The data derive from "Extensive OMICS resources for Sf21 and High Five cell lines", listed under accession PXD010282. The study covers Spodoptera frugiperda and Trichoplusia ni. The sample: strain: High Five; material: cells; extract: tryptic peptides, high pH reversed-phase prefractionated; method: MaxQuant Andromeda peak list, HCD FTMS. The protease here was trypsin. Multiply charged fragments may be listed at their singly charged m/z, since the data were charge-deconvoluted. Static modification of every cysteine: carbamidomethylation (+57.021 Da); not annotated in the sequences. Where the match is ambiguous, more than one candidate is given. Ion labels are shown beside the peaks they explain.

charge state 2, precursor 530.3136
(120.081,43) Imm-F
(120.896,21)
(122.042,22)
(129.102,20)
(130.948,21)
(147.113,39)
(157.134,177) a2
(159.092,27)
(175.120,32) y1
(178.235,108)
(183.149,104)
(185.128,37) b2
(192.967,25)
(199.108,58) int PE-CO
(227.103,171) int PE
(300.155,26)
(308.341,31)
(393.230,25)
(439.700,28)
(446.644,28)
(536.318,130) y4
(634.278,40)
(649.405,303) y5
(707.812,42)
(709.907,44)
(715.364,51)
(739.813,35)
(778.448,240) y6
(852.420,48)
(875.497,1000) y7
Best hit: AIPEIFLTR (prob. 99%)
Modifications: none | Chemical formula: C50H82N12O13 | Precursor error: +0.2 ppm | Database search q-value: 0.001 | Neutral mass: 1058.613 Da